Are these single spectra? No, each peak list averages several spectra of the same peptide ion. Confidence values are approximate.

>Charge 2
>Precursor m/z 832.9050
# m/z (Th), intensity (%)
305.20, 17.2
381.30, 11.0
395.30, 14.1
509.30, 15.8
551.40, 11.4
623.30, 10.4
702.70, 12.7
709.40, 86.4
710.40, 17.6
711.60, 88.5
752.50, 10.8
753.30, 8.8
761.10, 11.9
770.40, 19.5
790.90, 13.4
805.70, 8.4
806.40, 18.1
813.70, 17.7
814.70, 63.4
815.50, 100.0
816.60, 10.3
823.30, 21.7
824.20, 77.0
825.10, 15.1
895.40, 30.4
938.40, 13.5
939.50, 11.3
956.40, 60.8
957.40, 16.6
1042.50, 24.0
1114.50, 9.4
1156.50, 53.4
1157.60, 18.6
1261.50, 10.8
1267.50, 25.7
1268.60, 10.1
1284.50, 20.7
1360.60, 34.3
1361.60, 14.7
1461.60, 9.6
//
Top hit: GSVHQNFADGTFVTGK
Certainty: 99%
Modified residues: none | Bond coverage: 11 of 15
Annotated peaks: 305.20 -> y3 | 551.40 -> y5 | 709.40 -> y7 | 895.40 -> y9 | 1042.50 -> y10 | 1156.50 -> y11 | 1284.50 -> y12 | 711.60 -> y13²⁺ | 761.10 -> y14²⁺ | 381.30 -> b4 | 509.30 -> b5 | 623.30 -> b6 | 770.40 -> b7 | 956.40 -> b9 | 1114.50 -> b11 | 1261.50 -> b12 | 1360.60 -> b13 | 1461.60 -> b14 | 806.40 -> y8-H2O | 1267.50 -> y12-NH3 | 823.30 -> b8-H2O | 938.40 -> b9-H2O | 824.20 -> precursor-H2O²⁺ | 710.40 -> y7+i | 957.40 -> b9+i | 1157.60 -> y11+i | 1268.60 -> y12-NH3+i | 1361.60 -> b13+i

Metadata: Species sampled: Rattus norvegicus. Frag. method: CID. MS2 resolution: low (0.5 m/z tolerance).